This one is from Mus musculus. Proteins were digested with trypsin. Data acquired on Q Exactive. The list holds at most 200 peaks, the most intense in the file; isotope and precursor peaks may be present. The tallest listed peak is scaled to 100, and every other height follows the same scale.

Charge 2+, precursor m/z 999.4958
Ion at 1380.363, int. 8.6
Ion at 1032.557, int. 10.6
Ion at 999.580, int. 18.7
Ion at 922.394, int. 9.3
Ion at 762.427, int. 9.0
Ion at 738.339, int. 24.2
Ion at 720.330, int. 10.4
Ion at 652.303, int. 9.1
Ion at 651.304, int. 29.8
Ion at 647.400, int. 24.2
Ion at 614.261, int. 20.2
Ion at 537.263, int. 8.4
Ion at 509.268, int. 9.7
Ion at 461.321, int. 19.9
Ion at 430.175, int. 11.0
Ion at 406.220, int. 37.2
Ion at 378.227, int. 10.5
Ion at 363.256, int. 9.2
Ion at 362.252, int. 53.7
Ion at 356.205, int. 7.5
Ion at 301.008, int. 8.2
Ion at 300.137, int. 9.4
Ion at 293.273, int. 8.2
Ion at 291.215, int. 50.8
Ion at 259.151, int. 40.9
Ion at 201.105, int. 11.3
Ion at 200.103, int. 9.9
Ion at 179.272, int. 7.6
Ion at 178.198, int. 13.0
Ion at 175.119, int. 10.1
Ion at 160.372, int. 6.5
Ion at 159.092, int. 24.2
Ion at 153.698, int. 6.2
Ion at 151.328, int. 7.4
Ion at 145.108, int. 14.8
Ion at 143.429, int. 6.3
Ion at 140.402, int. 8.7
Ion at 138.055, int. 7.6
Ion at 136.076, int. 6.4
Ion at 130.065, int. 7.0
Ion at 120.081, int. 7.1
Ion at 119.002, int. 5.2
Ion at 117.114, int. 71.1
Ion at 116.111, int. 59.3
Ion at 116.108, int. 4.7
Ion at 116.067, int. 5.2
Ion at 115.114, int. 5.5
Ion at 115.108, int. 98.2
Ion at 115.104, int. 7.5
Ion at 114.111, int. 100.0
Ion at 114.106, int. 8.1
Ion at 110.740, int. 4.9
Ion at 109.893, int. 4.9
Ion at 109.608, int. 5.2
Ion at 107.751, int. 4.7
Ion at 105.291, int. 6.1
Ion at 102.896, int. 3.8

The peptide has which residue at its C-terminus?
Lysine, symbol K.

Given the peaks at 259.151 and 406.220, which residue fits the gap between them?
Observed 147.069, residue mass 147.068, matched to phenylalanine (F).

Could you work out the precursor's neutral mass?
In daltons, 1996.977, from (m/z − 1.00728) × 2.

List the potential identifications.
[iTRAQ4plex]-NFMNSPMAQADWVAK[iTRAQ4plex], 99%

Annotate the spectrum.
114.111,reporter ion
115.108,reporter ion
117.114,reporter ion
116.111,reporter ion
362.252,y2
291.215,y1
259.151,b1
406.220,b2
651.304,b4
159.092,immonium W
647.400,y4
738.339,b5
614.261,int. PMAQAD
461.321,y3
145.108,tag ion
430.175,int. MNSP
1032.557,y8
378.227,a2
720.330,b5-H2O
200.103,int. AQ
509.268,a3
300.137,int. PMA
363.256,y2 13C
652.303,b4 13C
762.427,y5
537.263,b3
114.106,reporter ion
115.104,reporter ion
120.081,immonium F
115.114,reporter ion
116.108,reporter ion

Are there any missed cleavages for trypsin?
Count: 0.

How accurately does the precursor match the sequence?
Taking 999.4944 as the calculated m/z, the error equals +1.4 ppm.

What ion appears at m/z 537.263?
m/z 537.263 is due to b3, that is, the first 3 residues (NFM), charge 1+.